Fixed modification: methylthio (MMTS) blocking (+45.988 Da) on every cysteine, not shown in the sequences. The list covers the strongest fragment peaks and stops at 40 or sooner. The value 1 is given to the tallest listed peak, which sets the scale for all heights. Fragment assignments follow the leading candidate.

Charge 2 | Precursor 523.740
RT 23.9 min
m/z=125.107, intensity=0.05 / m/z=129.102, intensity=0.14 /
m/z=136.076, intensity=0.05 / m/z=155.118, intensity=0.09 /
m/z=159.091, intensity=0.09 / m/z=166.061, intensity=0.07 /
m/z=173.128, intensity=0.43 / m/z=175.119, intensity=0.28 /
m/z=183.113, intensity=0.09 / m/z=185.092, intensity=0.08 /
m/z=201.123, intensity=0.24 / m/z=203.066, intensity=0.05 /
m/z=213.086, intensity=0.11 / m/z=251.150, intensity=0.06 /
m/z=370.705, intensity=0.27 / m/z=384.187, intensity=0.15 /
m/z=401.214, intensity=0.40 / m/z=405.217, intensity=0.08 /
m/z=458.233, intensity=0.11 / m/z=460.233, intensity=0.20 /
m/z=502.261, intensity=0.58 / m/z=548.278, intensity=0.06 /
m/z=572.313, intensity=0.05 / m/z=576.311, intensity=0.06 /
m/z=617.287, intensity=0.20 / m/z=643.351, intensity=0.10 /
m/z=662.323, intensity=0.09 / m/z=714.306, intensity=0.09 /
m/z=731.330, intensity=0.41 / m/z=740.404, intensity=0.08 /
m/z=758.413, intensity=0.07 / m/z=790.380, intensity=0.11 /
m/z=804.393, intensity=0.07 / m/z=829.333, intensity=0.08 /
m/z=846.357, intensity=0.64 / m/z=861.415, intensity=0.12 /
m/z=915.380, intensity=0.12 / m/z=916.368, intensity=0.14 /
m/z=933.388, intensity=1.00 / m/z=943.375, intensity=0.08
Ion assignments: 175.12 (y(1) +R) | 401.21 (y(3) +PE) | 502.26 (y(4) +T) | 617.29 (y(5) +D) | 731.33 (y(6) +N) | 846.36 (y(7) +D) | 933.39 (y(8) +S) | 201.12 (b(2) +LS) | 384.19 (y(3)-NH3) | 714.31 (y(6)-NH3) | 829.33 (y(7)-NH3) | 915.38 (y(8)-H2O) | 916.37 (y(8)-NH3) | 183.11 (b(2)-H2O) | 173.13 (a(2)) | 203.07 (SD internal)
Best candidate: LSDNDTPER
Estimated probability: 99%
Modifications: none; Chemical formula: C41H67N13O19; Share of listed intensity explained: 68%; Protein match: Protein phosphatase (AXG93_1154s1080, A0A176WS36); Position in protein: 339-347; Species: Marchantia polymorpha; Neutral mass: 1045.465 Da; Stretches of unproven order: P7-E8

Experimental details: Sample source (organism): Marchantia polymorpha. The digesting enzyme was trypsin. Mass spectrometer: Orbitrap Exploris 480. Fragmentation method: HCD.